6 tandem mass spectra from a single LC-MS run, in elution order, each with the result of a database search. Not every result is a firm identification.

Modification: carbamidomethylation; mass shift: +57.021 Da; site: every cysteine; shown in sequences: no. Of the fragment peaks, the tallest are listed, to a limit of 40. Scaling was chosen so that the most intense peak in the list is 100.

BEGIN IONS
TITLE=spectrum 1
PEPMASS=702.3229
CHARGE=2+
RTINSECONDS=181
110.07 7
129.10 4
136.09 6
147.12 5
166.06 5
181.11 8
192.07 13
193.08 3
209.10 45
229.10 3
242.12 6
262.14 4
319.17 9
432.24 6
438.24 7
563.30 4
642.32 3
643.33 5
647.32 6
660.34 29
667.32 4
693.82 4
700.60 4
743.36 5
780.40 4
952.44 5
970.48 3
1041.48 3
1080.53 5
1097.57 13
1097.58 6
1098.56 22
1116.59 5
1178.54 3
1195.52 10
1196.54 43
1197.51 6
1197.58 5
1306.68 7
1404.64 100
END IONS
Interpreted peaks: 262.14 y2, 319.17 y3, 432.24 y4, 660.34 y6, 1041.48 y9, 1195.52 y11, 209.10 b2, 563.30 b6, 642.32 y6-H2O, 743.36 y7-H3PO4, 1097.57 y11-H3PO4, 1178.54 y11-NH3, 181.11 a2, 693.82 prec-NH3²⁺, 242.12 internal PGS, 110.07 imm(H)
Best match: AHPGSLT(+79.97)PMLGDK
Confidence in the match: highly likely
Theoretical neutral mass: 1402.6316 Da | Bond coverage: 7 of 12

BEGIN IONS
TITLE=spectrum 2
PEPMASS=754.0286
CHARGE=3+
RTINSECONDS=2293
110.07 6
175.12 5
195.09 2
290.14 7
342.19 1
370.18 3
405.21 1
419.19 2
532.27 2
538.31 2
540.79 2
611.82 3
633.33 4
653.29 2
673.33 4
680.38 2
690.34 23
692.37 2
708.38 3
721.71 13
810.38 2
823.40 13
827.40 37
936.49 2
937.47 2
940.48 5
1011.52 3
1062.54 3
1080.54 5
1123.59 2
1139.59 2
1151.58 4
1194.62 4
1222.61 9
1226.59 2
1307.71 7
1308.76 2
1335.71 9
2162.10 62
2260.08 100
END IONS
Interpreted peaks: 175.12 y1, 290.14 y2, 419.19 y3, 532.27 y4, 633.33 y5, 690.34 y6, 827.40 y7, 940.48 y8, 1011.52 y9, 1139.59 y11, 1226.59 y12, 810.38 y7-NH3, 370.18 b4-H3PO4, 708.38 b7-H3PO4, 823.40 b8-H3PO4, 936.49 b9-H3PO4, 1080.54 b11-H3PO4, 540.79 b11-H3PO4²⁺, 1151.58 b12-H3PO4, 1222.61 b13-H3PO4, 611.82 b13-H3PO4²⁺, 1335.71 b14-H3PO4, 110.07 imm(H)
Best match: S(+79.97)GSRPQLDLSGAAIHGTLEDR
Confidence in the match: about even
Other contenders: SGS(+79.97)RPQLDLSGAAIHGTLEDR [about even]

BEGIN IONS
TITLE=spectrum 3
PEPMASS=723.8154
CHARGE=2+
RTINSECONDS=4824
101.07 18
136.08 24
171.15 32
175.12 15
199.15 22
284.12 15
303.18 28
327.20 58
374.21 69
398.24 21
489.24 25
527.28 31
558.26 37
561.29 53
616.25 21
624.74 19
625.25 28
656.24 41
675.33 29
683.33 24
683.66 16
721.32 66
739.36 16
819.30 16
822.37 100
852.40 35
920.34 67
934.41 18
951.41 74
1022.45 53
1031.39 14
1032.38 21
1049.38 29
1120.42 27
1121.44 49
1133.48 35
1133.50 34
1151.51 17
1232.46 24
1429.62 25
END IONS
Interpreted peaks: 175.12 y1, 303.18 y3, 374.21 y4, 489.24 y5, 656.24 y6, 819.30 y7, 920.34 y8, 1120.42 y10, 624.74 y11²⁺, 199.15 b2, 327.20 b3, 398.24 b4, 527.28 b5, 558.26 y6-H3PO4, 721.32 y7-H3PO4, 822.37 y8-H3PO4, 951.41 y9-H3PO4, 1031.39 y9-H2O, 1022.45 y10-H3PO4, 171.15 a2, 101.07 imm(Q), 136.08 imm(Y), 625.25 y11²⁺ iso1
Best match: VVQAETYS(+79.97)DAGAR
Confidence in the match: almost certain
Theoretical neutral mass: 1445.6188 Da | Bond coverage: 10 of 12

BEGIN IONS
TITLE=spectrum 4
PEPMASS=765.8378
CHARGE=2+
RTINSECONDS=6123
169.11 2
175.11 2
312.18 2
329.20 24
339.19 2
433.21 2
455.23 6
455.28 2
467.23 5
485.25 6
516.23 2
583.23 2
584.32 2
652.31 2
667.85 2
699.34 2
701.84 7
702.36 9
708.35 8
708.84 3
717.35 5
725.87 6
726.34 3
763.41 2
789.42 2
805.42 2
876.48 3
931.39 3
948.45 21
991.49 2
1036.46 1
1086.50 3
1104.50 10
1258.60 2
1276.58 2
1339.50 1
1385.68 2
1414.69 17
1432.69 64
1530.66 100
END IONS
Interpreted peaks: 329.20 y3, 583.23 y5, 948.45 b10, 485.25 y5-H3PO4, 1276.58 y14-H3PO4, 1104.50 b12-H3PO4, 1258.60 b14-H3PO4, 1530.66 prec
Best match: RGGGSTLGFDSS(+79.97)PGR
Confidence in the match: more likely than not
Other contenders: RGGGSTLGFDS(+79.97)SPGR [less likely]

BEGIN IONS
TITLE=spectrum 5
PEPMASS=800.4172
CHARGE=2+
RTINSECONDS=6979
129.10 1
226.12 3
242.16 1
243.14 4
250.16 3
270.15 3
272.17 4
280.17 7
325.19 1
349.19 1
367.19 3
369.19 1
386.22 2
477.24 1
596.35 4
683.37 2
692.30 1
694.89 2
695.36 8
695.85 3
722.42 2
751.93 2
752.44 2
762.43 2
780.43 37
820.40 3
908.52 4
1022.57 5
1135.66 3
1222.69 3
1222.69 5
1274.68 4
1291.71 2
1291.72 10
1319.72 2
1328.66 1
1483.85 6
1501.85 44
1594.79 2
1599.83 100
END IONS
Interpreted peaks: 272.17 y2, 386.22 y3, 596.35 y5, 683.37 y6, 780.43 y7, 908.52 y8, 1022.57 y9, 1135.66 y10, 1222.69 y11, 692.30 b6, 820.40 b7, 1328.66 b12, 369.19 y3-NH3, 762.43 y7-H2O, 1291.71 y12-H3PO4, 694.89 y13-H3PO4²⁺, 280.17 b3-H3PO4, 367.19 b4-H3PO4, 722.42 b7-H3PO4, 1599.83 prec
Best match: IPS(+79.97)SINKPSPINPR
Confidence in the match: almost certain
Theoretical neutral mass: 1598.8182 Da | Bond coverage: 9 of 13

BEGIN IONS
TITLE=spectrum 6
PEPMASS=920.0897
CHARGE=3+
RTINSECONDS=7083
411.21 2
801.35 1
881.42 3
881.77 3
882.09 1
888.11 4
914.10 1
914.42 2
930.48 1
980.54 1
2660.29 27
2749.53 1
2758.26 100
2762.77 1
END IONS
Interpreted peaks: 930.48 y18²⁺, 980.54 y9-NH3, 411.21 b4-H3PO4, 801.35 b8-H3PO4, 914.10 prec-H2O³⁺, 914.42 prec-NH3³⁺, 2758.26 prec
Best match: RNAS(+79.97)TSSDMSSLASQGTPSNSAPLRR
Confidence in the match: less likely
Other contenders: RNASTS(+79.97)SDMSSLASQGTPSNSAPLRR [less likely]; RNASTSS(+79.97)DMSSLASQGTPSNSAPLRR [less likely]; RNAST(+79.97)SSDMSSLASQGTPSNSAPLRR [less likely]

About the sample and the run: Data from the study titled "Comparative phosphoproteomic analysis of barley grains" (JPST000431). Sample conditions: organism: Hordeum vulgare; material: seed embryo; extract: phosphopeptide enrichment (HAMMOC). Cleavage enzyme: trypsin. These spectra were measured on TripleTOF 5600.